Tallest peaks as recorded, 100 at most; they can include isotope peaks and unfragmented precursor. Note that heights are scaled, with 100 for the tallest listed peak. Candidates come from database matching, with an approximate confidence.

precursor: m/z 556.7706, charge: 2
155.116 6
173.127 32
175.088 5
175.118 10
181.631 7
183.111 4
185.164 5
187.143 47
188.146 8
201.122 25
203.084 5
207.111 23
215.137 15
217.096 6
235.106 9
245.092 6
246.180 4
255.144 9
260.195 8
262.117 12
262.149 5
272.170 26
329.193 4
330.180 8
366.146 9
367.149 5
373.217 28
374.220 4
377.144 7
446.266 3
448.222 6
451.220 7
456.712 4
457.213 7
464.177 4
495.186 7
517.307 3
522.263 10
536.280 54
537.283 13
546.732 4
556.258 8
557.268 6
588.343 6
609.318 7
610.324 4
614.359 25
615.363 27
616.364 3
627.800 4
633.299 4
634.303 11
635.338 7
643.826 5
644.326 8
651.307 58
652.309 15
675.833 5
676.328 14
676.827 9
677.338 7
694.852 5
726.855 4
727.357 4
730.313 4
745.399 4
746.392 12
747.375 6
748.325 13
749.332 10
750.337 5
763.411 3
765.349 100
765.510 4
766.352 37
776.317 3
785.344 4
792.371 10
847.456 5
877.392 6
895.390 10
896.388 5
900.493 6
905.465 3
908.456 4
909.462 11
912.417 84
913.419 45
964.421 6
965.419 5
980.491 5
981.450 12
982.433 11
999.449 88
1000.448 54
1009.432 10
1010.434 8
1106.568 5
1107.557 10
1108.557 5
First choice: LSFNDYTPR (0.99)
Modified residues: none
Calculated monoisotopic mass: 1111.5298 Da
Share of listed intensity explained: 61%
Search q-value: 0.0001
Source protein: Protein BIG1 (BIG1, P38813)
Observed mass: 1111.527 Da
Stretches of unproven order: none
Labelled peaks:
175.12 y_1
272.17 y_2
373.22 y_3
536.28 y_4
651.31 y_5
765.35 y_6
912.42 y_7
456.71 y_7^2+
999.45 y_8
201.12 b_2
255.14 y_2-17
633.30 y_5-18
748.33 y_6-17
895.39 y_7-17
183.11 b_2-18
330.18 b_3-18
173.13 a_2
207.11 internal SF-28
217.10 internal SF-18
235.11 internal SF
262.12 internal FN
377.14 internal FND
464.18 internal SFND
374.22 y_3 iso1
537.28 y_4 iso1
652.31 y_5 iso1
749.33 y_6-17 iso1
750.34 y_6-17 iso2
766.35 y_6 iso1
896.39 y_7-17 iso1
913.42 y_7 iso1
1000.45 y_8 iso1
Probable co-eluting peptide: MAYMPTQLR (2+, m/z 555.77): b_2 203.08, b_3 366.15, y_4 517.31, y_5 614.36, y_6 745.40, y_7 908.46

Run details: Sample: Saccharomyces cerevisiae. Experimental condition: strain: BY4741; material: isolated vacuoles; genotype: vps35 deletion; time: stationary phase. Enzyme: trypsin. Spectra were acquired by HCD fragmentation; the instrument was Orbitrap Eclipse.